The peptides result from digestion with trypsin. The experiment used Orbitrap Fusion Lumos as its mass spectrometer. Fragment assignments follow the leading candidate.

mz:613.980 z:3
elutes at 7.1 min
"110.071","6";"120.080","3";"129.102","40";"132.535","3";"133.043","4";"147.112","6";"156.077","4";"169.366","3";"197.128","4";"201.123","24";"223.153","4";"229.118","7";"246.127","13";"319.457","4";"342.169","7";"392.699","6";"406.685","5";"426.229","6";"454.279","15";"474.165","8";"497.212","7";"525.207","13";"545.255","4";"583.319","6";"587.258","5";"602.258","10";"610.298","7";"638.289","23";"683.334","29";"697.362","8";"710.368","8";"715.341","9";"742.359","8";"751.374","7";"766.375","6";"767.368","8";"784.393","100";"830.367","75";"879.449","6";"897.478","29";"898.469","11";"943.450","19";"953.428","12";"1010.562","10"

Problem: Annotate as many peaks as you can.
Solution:
m/z 147.112: y1
m/z 454.279: y4
m/z 583.319: y5
m/z 697.362: y6
m/z 784.393: y7
m/z 392.699: y7++
m/z 897.478: y8
m/z 1010.562: y9
m/z 742.359: y13++
m/z 229.118: b2
m/z 683.334: b6
m/z 342.169: b6++
m/z 830.367: b7
m/z 943.450: b8
m/z 129.102: y1-H2O
m/z 766.375: y7-H2O
m/z 767.368: y7-NH3
m/z 710.368: y13-CH4SO++
m/z 406.685: b7-H2O++
m/z 879.449: b8-CH4SO
m/z 201.123: a2
m/z 474.165: PDNM[+15.9949] internal
m/z 110.071: immonium H

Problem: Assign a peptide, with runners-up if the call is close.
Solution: DLKPDNM[+15.9949]LISNEGHIK - near certain, 99%

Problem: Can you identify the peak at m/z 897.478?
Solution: m/z 897.478 = y8; the last 8 residues (ISNEGHIK), charge 1+.

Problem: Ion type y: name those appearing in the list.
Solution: y1, y4, y5, y6, y7, y8, y9 and y13.

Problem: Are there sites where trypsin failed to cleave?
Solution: No missed cleavages.

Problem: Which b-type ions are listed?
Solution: b2, b6, b7 and b8.